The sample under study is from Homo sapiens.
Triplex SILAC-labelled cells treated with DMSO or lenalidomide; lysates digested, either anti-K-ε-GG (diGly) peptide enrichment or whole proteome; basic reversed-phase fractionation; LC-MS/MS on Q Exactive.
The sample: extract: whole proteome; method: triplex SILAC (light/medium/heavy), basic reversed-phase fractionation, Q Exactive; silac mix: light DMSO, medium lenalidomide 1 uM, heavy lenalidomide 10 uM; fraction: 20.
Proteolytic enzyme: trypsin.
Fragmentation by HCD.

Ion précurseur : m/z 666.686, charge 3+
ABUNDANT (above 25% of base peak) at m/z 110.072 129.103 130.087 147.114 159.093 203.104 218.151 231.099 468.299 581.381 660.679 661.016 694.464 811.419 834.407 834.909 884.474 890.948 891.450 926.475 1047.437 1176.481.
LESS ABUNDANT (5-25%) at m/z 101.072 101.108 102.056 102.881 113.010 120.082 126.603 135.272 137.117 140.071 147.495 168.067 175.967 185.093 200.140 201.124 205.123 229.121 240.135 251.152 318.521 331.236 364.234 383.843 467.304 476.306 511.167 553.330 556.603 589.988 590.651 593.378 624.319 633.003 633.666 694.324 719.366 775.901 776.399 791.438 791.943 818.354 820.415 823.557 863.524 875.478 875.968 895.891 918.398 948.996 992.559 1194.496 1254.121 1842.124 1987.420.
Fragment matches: 147.11 (y1), 218.15 (y2), 331.24 (y3), 468.30 (y4), 581.38 (y5), 694.46 (y6), 476.31 (y8^2), 791.44 (y13^2), 884.47 (y14^2), 589.99 (y14^3), 949.00 (y15^2), 633.00 (y15^3), 231.10 (b2), 918.40 (b7), 1047.44 (b8), 1176.48 (b9), 834.41 (b13^2), 890.95 (b14^2), 926.48 (b15^2), 129.10 (y1-H2O), 130.09 (y1-NH3), 200.14 (y2-H2O), 201.12 (y2-NH3), 467.30 (y8-H2O^2), 875.48 (y14-H2O^2), 875.97 (y14-NH3^2), 203.10 (a2), 660.68 (p-H2O^3), 661.02 (p-NH3^3), 251.15 (LH internal), 364.23 (LLH internal), 101.11 (immonium K), 102.06 (immonium E), 110.07 (immonium H), 159.09 (immonium W), 791.94 (y13^2 isotope), 834.91 (b13^2 isotope), 891.45 (b14^2 isotope)
Best hit: TEWSREEEEKLLHLAK (almost certain, 99%)
Modified residues: none | Formula: C88H140N24O29 | Theoretical neutral mass: 1997.0218 Da | Bond coverage: 12 of 15 | Observed mass: 1997.036 Da